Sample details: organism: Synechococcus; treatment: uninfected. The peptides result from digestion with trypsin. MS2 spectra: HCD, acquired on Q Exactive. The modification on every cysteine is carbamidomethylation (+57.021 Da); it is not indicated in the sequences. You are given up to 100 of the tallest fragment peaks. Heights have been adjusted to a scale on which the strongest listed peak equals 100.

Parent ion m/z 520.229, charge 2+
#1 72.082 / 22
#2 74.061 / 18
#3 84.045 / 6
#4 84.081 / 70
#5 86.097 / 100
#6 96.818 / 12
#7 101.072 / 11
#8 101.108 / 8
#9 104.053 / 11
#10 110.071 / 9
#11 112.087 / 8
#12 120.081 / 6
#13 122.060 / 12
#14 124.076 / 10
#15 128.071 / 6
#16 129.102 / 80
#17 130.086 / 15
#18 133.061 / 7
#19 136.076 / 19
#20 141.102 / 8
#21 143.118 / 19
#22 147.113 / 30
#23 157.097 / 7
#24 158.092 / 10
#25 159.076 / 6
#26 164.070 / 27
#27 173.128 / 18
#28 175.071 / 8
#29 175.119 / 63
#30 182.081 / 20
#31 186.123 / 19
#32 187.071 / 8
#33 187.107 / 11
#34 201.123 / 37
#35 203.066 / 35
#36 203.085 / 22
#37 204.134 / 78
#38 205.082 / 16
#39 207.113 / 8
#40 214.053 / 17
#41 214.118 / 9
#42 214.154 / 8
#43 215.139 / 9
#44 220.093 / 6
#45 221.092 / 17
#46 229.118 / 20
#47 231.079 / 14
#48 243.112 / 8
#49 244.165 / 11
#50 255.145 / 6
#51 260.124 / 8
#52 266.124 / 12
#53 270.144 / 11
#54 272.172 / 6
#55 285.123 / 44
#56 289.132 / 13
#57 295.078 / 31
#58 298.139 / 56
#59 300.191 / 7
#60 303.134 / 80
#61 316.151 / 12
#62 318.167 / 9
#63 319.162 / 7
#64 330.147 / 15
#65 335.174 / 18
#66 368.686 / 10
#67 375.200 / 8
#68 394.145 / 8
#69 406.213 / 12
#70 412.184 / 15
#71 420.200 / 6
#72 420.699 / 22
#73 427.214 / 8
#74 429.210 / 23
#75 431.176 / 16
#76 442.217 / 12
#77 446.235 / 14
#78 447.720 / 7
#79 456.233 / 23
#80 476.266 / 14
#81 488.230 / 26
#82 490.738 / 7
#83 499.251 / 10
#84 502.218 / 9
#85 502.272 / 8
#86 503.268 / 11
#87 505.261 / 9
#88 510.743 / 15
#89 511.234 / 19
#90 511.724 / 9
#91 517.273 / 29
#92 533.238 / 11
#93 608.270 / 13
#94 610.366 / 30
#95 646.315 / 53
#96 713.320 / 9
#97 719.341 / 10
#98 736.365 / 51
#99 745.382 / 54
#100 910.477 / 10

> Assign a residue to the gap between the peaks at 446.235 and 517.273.
The gap comes to 71.038. The residue that fits is alanine (A), residue mass 71.037.

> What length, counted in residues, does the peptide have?
The peptide has 9 residues.

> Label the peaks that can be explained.
mz,ion
72.082,immonium V
84.045,immonium E-18
104.053,immonium M
112.087,immonium R-17
158.092,y1-17
175.119,y1
231.079,b2-64
295.078,b2
330.147,b3-64
375.200,y3
394.145,b3
429.210,y4-17
446.235,y4
488.230,p-64^2+
517.273,y5
646.315,y6
745.382,y7

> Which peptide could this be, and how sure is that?
M[Oxidation]M[Oxidation]VEAAAER (99%)

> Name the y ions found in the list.
y1, y3, y4, y5, y6 and y7.

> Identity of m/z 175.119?
m/z 175.119 is y1: the last residue (R), charge 1+.

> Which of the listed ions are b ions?
b2 and b3.